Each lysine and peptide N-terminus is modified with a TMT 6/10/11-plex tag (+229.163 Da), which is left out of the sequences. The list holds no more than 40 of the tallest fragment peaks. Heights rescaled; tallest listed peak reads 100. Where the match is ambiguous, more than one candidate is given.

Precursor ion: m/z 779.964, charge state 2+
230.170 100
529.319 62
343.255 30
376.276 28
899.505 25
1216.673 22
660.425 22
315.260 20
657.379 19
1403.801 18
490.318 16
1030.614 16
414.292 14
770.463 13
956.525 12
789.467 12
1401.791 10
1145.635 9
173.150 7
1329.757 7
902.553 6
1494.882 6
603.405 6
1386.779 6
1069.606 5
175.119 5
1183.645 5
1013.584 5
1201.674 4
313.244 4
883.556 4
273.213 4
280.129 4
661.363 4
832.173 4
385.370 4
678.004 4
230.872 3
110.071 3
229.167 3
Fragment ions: whole tag = 230.170, b3 = 529.319, b1 = 343.255, y1 = 376.276, b6 = 899.505, y9 = 1216.673, y4 = 660.425, a1 = 315.260, b4 = 657.379, y2 = 490.318, y7 = 1030.614, b2 = 414.292, b5 = 770.463, b7 = 956.525, y5 = 789.467, y8 = 1145.635, y6 = 902.553, y3 = 603.405, b8 = 1069.606, b9 = 1183.645, y7-NH3 = 1013.584
Plausible peptides:
1) IADQLEGLNK | confident
Modified residues: only the fixed ones
Calculated monoisotopic mass: 1557.9132 Da
Intensity explained: 81%
Bonds covered: 9 of 9
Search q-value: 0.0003
Residues whose order the peaks leave open: none

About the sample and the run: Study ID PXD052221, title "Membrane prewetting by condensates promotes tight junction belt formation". The sample was obtained from Canis lupus familiaris. Experimental condition: strain: MDCK-II. Enzyme used for proteolysis: trypsin. The mass spectrometer used for acquisition was Orbitrap Fusion Lumos.